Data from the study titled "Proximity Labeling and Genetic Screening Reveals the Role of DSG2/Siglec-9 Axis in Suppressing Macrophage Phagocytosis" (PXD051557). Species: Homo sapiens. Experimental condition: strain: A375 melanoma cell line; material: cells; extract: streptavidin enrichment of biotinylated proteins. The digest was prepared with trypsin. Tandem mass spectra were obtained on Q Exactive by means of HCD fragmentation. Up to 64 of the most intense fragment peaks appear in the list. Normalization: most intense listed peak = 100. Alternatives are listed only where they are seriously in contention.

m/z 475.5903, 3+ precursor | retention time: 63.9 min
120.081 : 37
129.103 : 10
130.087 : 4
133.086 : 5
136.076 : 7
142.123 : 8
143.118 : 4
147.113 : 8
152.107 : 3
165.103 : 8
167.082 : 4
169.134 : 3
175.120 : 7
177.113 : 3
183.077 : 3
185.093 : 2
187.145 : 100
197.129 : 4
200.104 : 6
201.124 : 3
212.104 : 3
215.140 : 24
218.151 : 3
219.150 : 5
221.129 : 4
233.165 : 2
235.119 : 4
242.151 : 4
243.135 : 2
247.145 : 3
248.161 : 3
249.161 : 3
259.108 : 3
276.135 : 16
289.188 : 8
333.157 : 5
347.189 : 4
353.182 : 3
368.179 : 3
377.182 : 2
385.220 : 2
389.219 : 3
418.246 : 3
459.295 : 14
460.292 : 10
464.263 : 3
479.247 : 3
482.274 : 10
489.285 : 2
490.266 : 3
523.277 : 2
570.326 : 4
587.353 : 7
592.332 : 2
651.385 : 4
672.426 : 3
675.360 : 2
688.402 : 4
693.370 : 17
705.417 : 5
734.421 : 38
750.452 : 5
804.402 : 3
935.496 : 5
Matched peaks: imm F (120.08), y1-H2O (129.10), y1-NH3 (130.09), y1 (147.11), a2 (187.15), b2-H2O (197.13), int PN (212.10), b2 (215.14), int PH (235.12), int QL (242.15), int LE (243.14), y2 (248.16), int FQ (276.14), y6++ (347.19), int TFQ (377.18), y3 (385.22), int FQL (389.22), y4-H2O (464.26), y4 (482.27), b4 (490.27), y9-H2O++ (523.28), y6-H2O (675.36), y6 (693.37), y7-H2O (804.40), y8 (935.50)
Suggested sequence: LTFQLEPNPHTK
Confidence: 0.99
Other candidates: n/a
PTMs: none | Molecular formula: C65H101N17O19 | Calculated monoisotopic mass: 1423.7460 Da | Share of listed intensity explained: 57% | Backbone bonds with an ion: 7 of 11 | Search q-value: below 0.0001 | Taxon: Homo sapiens